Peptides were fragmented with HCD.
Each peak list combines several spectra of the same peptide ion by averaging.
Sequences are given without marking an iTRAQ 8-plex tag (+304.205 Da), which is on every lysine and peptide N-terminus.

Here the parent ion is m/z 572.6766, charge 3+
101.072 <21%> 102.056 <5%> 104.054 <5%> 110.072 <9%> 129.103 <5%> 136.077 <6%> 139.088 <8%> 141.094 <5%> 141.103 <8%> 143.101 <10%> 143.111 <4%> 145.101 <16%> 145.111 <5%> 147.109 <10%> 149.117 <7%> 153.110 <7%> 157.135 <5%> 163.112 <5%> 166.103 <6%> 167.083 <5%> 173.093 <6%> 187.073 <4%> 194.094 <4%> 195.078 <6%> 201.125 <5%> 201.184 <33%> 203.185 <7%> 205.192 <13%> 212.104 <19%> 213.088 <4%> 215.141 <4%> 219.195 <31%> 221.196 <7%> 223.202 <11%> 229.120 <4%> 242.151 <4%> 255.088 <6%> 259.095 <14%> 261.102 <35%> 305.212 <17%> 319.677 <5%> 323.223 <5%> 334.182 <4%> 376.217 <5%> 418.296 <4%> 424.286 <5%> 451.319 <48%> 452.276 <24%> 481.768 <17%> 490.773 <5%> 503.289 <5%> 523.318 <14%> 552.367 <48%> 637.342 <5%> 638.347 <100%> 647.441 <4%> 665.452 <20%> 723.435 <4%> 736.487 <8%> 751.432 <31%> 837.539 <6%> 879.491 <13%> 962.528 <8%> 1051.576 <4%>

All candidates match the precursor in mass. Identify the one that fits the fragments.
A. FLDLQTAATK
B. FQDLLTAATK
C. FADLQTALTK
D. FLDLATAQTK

Select C (FADLQTALTK). How many b and y ions does each candidate match? 3 for A, 3 for B, 10 for C and 4 for D.

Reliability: 0.99
Peak assignments: y1 at 451.319, y2 at 552.367, y3 at 665.452, y4 at 736.487, y5 at 837.539, b2 at 523.318, b3 at 638.347, b4 at 751.432, b5 at 879.491, b7 at 1051.576, y3-H2O at 647.441, b6-H2O at 962.528, a1 at 424.286, a4 at 723.435, TA-CO internal at 145.101, TA internal at 173.093, AD internal at 187.073, DL-CO internal at 201.125, LT internal at 215.141, DL internal at 229.120, LQ internal at 242.151, imm Q at 101.072, intact tag at 305.212